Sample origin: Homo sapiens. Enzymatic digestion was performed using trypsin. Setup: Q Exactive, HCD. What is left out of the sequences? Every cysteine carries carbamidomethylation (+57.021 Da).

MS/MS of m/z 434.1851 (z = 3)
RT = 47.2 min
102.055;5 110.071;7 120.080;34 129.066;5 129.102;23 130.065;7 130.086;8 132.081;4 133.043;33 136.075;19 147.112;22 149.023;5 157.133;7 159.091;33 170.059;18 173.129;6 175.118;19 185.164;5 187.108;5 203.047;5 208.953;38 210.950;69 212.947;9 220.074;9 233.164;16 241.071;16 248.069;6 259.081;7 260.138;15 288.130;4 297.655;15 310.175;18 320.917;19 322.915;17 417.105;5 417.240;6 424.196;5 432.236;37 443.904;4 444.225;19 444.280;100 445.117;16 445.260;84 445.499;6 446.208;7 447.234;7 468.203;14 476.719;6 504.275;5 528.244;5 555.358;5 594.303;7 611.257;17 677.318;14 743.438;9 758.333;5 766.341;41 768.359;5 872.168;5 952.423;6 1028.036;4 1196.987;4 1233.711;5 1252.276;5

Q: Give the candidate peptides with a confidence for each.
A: CSTWGDFHYK
Confidence: very high

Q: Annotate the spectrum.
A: 110.071 (imm. H), 120.080 (imm. F), 129.102 (y1-H2O), 130.086 (y1-NH3), 133.043 (a1), 136.075 (imm. Y), 147.112 (y1), 159.091 (imm. W), 220.074 (a2), 248.069 (b2), 297.655 (y4²⁺), 310.175 (y2), 447.234 (y3), 468.203 (y7-NH3²⁺), 476.719 (y7²⁺), 594.303 (y4), 766.341 (y6), 952.423 (y7)

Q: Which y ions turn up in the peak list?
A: y1, y2, y3, y4, y6 and y7.

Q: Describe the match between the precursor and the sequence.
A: Using the theoretical m/z of 434.1854, one obtains an error of -0.6 ppm.

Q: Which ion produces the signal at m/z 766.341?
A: What appears at m/z 766.341 is y6, namely the last 6 residues (GDFHYK), charge 1+.